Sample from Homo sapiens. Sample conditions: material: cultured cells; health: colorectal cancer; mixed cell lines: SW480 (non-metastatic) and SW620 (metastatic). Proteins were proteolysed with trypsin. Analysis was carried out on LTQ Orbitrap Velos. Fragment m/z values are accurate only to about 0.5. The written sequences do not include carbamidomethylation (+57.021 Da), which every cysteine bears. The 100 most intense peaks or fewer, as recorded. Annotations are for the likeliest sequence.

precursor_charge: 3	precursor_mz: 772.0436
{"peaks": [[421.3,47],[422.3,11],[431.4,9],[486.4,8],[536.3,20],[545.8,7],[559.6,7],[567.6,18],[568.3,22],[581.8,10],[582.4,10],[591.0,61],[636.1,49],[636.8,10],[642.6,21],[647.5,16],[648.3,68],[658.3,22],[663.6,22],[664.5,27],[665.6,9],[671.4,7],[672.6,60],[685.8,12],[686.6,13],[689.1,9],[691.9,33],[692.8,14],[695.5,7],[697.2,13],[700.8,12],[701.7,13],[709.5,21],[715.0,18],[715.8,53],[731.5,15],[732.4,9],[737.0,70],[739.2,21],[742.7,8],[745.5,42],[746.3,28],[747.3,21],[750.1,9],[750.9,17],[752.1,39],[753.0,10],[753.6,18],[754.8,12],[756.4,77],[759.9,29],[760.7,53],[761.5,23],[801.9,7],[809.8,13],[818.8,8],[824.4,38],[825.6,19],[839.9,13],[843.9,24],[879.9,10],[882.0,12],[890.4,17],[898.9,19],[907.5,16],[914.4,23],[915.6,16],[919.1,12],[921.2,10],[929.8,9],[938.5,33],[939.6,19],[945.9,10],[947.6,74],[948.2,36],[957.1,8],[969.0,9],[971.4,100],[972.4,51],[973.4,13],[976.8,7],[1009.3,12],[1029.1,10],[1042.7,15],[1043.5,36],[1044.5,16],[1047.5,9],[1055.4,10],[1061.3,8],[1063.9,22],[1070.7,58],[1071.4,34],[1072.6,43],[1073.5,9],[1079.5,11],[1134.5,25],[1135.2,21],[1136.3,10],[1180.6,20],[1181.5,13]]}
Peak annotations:
y3+ 421.3
y3+ isotope 422.3
y4+ 536.3
b10++ 591.0
y9++ 636.1
y14+++ 648.3
y5+ 664.5
y5+ isotope 665.6
b11++ 672.6
y10++ 700.8
y6+ 824.4
y13++ 907.5
b8+ 914.4
b8+ isotope 915.6
b15++ 947.6
y7+ 971.4
y7+ isotope 972.4
y15++ 1029.1
b9+ 1043.5
b9+ isotope 1044.5
b17++ 1070.7
y16++ 1072.6
y8+ 1134.5
b10+ 1180.6
b10+ isotope 1181.5
Peptide candidates: {"GLSDKQREEHYFCKDFVR": "near certain"}
Molecular formula: C101H152N30O31S; Mass error: +5.6 ppm; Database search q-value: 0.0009; Source protein: ADP-ribose glycohydrolase MACROD1 (MACROD1, Q9BQ69); Position in protein: 104-121; Neutral mass: 2313.109 Da; Residues whose order the peaks leave open: G1-L2, Q6-E8, F16-V17